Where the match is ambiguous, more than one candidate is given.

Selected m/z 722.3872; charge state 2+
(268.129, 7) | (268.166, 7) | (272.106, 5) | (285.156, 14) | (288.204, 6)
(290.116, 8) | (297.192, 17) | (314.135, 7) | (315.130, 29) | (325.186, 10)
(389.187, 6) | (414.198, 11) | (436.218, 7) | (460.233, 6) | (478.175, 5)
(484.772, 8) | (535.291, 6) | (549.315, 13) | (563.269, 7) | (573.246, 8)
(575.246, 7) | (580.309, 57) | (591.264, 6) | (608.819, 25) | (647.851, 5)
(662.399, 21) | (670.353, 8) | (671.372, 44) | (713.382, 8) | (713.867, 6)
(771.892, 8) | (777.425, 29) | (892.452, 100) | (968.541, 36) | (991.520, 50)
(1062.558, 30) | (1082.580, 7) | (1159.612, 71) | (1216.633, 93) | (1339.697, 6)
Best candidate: NLGPAVDDLNFIR, probability 0.90
Modifications: none
Calculated mass: 1442.7518 Da
Precursor error: +5.6 ppm
Matched intensity: 70%
Protein match: Lipoprotein (MXAN_4747, Q1D364)
Order not shown by the fragments: N1-L2, N10-F11, I12-R13
Peaks accounted for: 892.45 y7 | 1216.63 y11 | 1159.61 y10 | 580.31 y10++ | 991.52 y8 | 1062.56 y9 | 777.43 y6 | 608.82 y11++ | 662.40 y5 | 285.16 b3 | 549.32 y4 | 325.19 internal-GPAV | 713.38 precursor-H2O++ | 268.13 b3-NH3 | 436.22 b5-NH3 | 268.17 internal-LGP | 288.20 y2 | 535.29 b6-NH3 | 713.87 precursor-NH3++
Likely co-fragmented peptide: NAEVPLPSEFNPSIPQGLEK (3+, m/z 722.71): 315.13 b3 | 414.20 b4 | 671.37 y6 | 968.54 y9 | 1082.58 y10

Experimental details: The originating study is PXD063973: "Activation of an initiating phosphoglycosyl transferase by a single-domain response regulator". Material from Myxococcus xanthus DK 1622 was analysed. Conditions of this sample: strain: DK1622 background; material: cells. Digestion of the proteins employed trypsin. Instrument: Orbitrap Exploris 480, HCD.